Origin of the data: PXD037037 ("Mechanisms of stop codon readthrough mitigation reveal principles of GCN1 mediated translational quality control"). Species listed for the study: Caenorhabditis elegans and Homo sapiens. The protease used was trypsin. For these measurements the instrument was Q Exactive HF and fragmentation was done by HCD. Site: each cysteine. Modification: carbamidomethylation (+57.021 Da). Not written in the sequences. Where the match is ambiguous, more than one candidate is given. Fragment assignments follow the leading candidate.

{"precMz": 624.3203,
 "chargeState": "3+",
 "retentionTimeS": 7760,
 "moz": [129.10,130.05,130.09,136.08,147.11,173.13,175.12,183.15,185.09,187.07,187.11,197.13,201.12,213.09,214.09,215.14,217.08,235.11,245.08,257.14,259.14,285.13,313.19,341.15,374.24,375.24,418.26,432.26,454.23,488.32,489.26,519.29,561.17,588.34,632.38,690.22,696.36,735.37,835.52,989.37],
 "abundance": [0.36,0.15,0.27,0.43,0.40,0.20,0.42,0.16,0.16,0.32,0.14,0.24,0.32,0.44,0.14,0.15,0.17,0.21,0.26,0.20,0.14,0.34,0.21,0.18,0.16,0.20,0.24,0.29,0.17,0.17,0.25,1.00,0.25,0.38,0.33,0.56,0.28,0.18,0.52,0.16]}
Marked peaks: y1 +R at 175.12, y3 +VT at 375.24, y4 +G at 432.26, y5 +S at 519.29, y6 +I at 632.38, b5 at 454.23, b7 +LE at 696.36, y2-NH3 at 259.14, a2 at 183.15, internal PGGE at 341.15
Putative peptide: LPGGELELGEDEISGVTR
Estimated probability: 90%
Modified residues: none; Monoisotopic mass: 1869.9320 Da; Precursor error: +3.8 ppm; Protein match: Cleavage and polyadenylation specificity factor subunit 5 (cfim-1, Q93716); Species: Caenorhabditis elegans